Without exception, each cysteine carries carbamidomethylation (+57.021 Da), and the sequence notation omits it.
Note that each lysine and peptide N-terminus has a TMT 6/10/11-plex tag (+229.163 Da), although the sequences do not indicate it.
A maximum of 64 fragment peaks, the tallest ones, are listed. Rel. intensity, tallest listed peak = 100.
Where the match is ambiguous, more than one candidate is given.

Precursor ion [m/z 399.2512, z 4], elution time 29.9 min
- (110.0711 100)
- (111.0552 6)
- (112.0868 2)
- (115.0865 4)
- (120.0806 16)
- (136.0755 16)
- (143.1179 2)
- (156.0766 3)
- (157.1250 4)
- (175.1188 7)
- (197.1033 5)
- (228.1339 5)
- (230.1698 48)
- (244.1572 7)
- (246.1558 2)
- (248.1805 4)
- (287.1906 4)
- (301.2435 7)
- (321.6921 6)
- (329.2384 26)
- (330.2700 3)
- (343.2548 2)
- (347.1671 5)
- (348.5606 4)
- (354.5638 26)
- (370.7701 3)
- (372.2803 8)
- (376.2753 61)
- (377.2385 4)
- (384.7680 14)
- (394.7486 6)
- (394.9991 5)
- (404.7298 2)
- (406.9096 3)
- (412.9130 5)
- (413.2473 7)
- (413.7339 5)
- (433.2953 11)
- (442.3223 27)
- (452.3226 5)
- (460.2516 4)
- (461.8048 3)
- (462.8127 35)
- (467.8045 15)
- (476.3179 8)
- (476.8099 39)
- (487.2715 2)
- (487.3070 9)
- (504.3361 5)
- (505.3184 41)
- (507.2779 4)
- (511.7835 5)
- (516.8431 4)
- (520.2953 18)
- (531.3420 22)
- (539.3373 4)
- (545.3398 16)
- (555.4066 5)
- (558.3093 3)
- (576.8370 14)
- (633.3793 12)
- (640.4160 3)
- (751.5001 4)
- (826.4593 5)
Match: VLLGRPSHEK
Confidence in the match: 99%
PTMs: only the fixed ones | Theoretical neutral mass: 1592.9768 Da | Mass error: -0.7 ppm | Share of listed intensity explained: 67% | Bond coverage: 8 of 9 | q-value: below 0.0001 | From protein: Iodotyrosine deiodinase 1 (Iyd, Q9DCX8) | Residues: 245-254 | Measured neutral mass: 1592.976 Da
Ion assignments: {"imm. H": 110.0711, "imm. R-NH3": 112.0868, "whole tag": 230.1698, "y2-H2O 2+": 244.1572, "a1": 301.2435, "y3 2+": 321.6921, "b1": 329.2384, "y1": 376.2753, "b5 2+": 384.7680, "precursor-H2O 4+": 394.7486, "precursor-H2O 4+ isotope": 394.9991, "y5-H2O 2+": 404.7298, "b9 3+": 406.9096, "y5 2+": 413.7339, "b6 2+": 433.2953, "b2": 442.3223, "b7-H2O 2+": 467.8045, "b7 2+": 476.8099, "y2-H2O": 487.3070, "y2": 505.3184, "y7-NH3 2+": 511.7835, "y7 2+": 520.2953, "b8 2+": 545.3398, "b3": 555.4066, "y8 2+": 576.8370, "y9 2+": 633.3793, "b5-NH3": 751.5001, "y5": 826.4593}

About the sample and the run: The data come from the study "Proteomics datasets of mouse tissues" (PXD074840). Origin (species): Mus musculus. Sample conditions: strain: C57BL/6N; sex: male and female mixed in TMT set. The peptides come from proteins digested with trypsin. Tandem mass spectra were obtained on Orbitrap Exploris 240 by means of HCD fragmentation.